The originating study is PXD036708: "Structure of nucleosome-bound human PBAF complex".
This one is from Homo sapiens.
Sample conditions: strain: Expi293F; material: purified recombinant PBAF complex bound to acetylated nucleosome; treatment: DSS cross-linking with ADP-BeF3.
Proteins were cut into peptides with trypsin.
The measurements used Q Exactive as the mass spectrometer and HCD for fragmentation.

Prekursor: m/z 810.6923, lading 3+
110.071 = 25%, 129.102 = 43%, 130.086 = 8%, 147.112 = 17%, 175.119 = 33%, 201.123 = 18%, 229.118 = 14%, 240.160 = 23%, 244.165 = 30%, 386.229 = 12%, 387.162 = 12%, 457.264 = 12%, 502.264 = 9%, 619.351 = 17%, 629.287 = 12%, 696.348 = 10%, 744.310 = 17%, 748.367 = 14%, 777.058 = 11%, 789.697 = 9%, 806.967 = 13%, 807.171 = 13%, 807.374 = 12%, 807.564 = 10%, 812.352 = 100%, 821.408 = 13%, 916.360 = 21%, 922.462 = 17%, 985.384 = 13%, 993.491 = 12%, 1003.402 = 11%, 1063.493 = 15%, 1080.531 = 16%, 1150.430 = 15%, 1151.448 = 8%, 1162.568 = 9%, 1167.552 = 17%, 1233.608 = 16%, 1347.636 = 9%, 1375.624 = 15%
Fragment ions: 175.119 -> y1 | 619.351 -> y6 | 821.408 -> y8 | 922.462 -> y9 | 993.491 -> y10 | 1080.531 -> y11 | 1167.552 -> y12 | 387.162 -> b3 | 629.287 -> b5 | 744.310 -> b6 | 916.360 -> b8 | 1003.402 -> b9 | 1150.430 -> b10 | 985.384 -> b19++ | 1063.493 -> y11-NH3
Putative IDs:
1) RDDIEDGDSM(+15.99)ISSATSDTGSAKR: 99%
Modified residues: oxidation on M10
Chemical formula: C93H156N30O44S
Theoretical neutral mass: 2429.0612 Da
Mass error: -2.5 ppm
Intensity explained: 34%
Bonds covered: 14 of 22
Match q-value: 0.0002